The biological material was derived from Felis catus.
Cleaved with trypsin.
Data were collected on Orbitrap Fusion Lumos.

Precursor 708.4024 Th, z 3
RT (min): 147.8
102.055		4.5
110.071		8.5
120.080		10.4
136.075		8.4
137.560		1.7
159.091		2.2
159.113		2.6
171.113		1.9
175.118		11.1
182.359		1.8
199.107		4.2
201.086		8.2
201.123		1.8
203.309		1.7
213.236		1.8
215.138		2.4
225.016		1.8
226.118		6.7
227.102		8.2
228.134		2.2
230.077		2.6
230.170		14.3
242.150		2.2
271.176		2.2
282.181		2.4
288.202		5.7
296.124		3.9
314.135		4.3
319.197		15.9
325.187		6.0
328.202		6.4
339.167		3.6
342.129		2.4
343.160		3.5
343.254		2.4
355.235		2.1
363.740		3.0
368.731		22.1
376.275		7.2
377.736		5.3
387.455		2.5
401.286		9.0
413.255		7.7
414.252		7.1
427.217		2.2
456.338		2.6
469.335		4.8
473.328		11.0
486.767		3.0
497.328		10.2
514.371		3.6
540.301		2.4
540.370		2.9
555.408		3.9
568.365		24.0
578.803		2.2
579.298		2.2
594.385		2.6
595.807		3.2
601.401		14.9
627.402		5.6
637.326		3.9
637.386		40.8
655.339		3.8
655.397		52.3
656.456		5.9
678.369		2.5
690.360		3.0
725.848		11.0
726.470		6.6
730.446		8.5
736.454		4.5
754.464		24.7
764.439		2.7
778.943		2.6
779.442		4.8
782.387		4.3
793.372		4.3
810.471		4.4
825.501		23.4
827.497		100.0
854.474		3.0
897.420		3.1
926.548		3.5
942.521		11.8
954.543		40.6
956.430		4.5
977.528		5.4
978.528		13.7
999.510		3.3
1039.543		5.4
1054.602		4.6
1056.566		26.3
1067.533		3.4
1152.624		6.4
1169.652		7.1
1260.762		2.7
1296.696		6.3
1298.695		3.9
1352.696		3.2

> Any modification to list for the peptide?
Yes. What should be reported: a TMT 6/10/11-plex tag on the N-terminus.

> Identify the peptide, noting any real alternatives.
(tmt)-GPIASVAELNDPESILLR
Confidence: near certain, 99%

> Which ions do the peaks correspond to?
immonium E: 102.055
int VA: 171.113
y1: 175.118
int PE-CO: 199.107
int AE: 201.086
int SI: 201.123
int PE: 227.102
int LN: 228.134
int ND: 230.077
tag ion: 230.170
y2-NH3: 271.176
int PIA: 282.181
y2: 288.202
int PES-H2O: 296.124
int PES: 314.135
int DPE: 342.129
int LND: 343.160
y3: 401.286
y7²⁺: 414.252
int PESI: 427.217
a3: 469.335
b3: 497.328
y4: 514.371
int PESIL: 540.301
a4: 540.370
b4: 568.365
y5: 601.401
a5: 627.402
b5-H2O: 637.386
b5: 655.397
a6: 726.470
y6: 730.446
b6-H2O: 736.454
b6: 754.464
y7-NH3: 810.471
b7: 825.501
y7: 827.497
a8: 926.548
y8: 942.521
b8: 954.543
y9-NH3: 1039.543
y9: 1056.566
y10-NH3: 1152.624
y10: 1169.652
b11: 1296.696
y11: 1298.695
y12-NH3: 1352.696

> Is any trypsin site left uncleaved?
Zero.

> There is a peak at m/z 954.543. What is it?
m/z 954.543 = b8; the first 8 residues (GPIASVAE), charge 1+.